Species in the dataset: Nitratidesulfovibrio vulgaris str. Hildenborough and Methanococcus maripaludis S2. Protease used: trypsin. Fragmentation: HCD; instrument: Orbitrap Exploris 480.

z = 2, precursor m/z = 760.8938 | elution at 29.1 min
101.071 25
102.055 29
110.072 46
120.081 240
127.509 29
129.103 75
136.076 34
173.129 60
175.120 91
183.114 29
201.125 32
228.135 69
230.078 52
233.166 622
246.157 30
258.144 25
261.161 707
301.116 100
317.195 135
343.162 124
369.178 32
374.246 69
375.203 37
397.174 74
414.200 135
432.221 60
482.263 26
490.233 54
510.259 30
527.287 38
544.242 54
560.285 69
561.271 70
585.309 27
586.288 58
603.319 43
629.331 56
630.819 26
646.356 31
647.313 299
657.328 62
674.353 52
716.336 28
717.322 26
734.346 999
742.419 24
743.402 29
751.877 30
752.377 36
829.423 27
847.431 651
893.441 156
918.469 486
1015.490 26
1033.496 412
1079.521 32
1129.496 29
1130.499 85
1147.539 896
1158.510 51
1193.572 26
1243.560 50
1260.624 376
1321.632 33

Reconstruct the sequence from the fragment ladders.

A neutral mass of 1519.773 Da follows from the precursor at m/z 760.8938 with charge 2+.

The y-ion series, read from the C-terminus, with a start of 19.018 (water plus a proton):
y1 175.120: +156.102 = R
y2 246.157: +71.037 = A
y3 317.195: +71.038 = A
y4 432.221: +115.026 = D
y5 560.285: +128.064 = Q
y6 647.313: +87.028 = S
y7 734.346: +87.033 = S
y8 847.431: +113.085 = L/I
y9 918.469: +71.038 = A
y10 1033.496: +115.027 = D
y11 1147.539: +114.043 = N
y12 1260.624: +113.085 = L/I
How far from the last y ion to MH+? 260.16 = a gap that may be F + L/I (this step gives no order)

The b-ion series, read from the N-terminus, with a start of 1.007 (one proton):
b2 261.161: +260.154 = a gap that may be F + L/I (this step gives no order)
b3 374.246: +113.085 = L/I
b5 603.319: +229.073 = a gap that may be D + N (this step gives no order)
b6 674.353: +71.034 = A

So far the sequence reads [260.154 Da]LNDALSSQDAAR, with masses in place of the unread parts. I and L are not distinguished.

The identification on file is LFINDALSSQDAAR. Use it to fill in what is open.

The gap of 260.154 is LF, calculated 260.152.
Peptide mass: 1519.763 Da (calculated).

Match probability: 99%
Peak labels: 734.346 -> y7, 1147.539 -> y11, 261.161 -> b2, 847.431 -> y8, 233.166 -> a2, 918.469 -> y9, 1033.496 -> y10, 1260.624 -> y12, 647.313 -> y6, 120.081 -> immonium F, 414.200 -> internal INDA, 317.195 -> y3, 343.162 -> internal IND, 301.116 -> internal NDA, 175.120 -> y1, 228.135 -> internal IN, 374.246 -> b3, 560.285 -> y5, 657.328 -> b6-17, 432.221 -> y4, 586.288 -> b5-17, 490.233 -> internal FIND, 674.353 -> b6, 230.078 -> internal ND, 603.319 -> b5, 375.203 -> internal FIN, 752.377 -> parent-17^2, 646.356 -> a6, 246.157 -> y2, 716.336 -> y7-18, 829.423 -> y8-18, 585.309 -> b5-18, 717.322 -> y7-17, 630.819 -> y12^2, 1015.490 -> y10-18, 101.071 -> immonium Q
Further peaks fit a co-eluting peptide: TVGANWPSFTADQK, charge 2, m/z 761.37; its peaks: 201.125 -> b2, 258.144 -> b3, 893.441 -> y8, 1079.521 -> y9, 1193.572 -> y10, 1321.632 -> y12